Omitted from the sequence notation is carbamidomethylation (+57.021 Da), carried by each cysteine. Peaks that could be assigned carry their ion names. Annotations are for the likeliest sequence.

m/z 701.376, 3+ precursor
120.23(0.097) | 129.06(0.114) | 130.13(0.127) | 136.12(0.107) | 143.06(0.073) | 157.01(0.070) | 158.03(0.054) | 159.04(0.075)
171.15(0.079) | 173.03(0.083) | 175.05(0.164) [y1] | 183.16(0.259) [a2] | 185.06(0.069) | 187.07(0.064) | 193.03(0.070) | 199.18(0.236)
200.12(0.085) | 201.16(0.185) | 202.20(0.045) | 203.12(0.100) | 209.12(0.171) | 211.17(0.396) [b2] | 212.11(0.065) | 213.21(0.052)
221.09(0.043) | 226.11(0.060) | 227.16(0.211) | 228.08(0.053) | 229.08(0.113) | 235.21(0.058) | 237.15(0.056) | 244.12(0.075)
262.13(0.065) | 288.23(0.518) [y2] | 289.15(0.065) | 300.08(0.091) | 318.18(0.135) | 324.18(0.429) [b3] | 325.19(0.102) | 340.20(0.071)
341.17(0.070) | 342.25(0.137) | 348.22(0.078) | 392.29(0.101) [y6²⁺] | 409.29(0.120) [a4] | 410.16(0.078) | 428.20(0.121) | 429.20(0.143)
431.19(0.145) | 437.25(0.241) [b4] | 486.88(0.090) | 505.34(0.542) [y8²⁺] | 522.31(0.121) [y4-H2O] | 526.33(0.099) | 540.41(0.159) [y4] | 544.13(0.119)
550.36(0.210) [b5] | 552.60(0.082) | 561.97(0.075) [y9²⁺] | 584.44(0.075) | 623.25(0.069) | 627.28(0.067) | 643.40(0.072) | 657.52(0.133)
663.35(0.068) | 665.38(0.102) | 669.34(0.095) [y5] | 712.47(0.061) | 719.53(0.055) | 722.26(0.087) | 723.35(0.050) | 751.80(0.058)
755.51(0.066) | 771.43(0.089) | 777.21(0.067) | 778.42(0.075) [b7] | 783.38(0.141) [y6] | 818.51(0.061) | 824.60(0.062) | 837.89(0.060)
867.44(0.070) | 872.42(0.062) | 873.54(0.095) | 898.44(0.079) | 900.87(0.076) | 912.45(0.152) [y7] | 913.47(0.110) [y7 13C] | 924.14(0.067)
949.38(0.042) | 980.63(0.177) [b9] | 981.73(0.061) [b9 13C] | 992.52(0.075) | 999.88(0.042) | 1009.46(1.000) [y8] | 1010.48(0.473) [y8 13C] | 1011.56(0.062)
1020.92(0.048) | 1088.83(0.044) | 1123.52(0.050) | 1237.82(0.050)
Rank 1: IPLLLLDSDIPENEHDLR - 0.99
Bond coverage: 13 of 17
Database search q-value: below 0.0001
From protein: glycogen phosphorylase (MSMEG_4915, A0R1Y2)
Position in protein: 219-236
Order taken from the database: I1-P2, L6-D7, S8-D9, H15-D16

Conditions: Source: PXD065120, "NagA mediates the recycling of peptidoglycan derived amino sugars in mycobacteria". Material from Mycolicibacterium smegmatis was analysed. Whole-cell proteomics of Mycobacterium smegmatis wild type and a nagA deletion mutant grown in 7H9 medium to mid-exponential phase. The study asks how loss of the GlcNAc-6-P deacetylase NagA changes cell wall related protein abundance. Cells grown in 7H9 to OD600 0.8, lysed by lysozyme, bead-beating and sonication; proteins run briefly on SDS-PAGE, in-gel trypsin digestion; nanoLC on Orbitrap Fusion, HCD, label-free. Sample conditions: material: whole cells; medium: Middlebrook 7H9; time: mid-exponential phase (OD600 0.8); genotype: nagA deletion mutant. The enzyme used for digestion was trypsin. The spectra were recorded on Orbitrap Fusion. Low-resolution MS/MS; allow 0.5 m/z on fragment masses.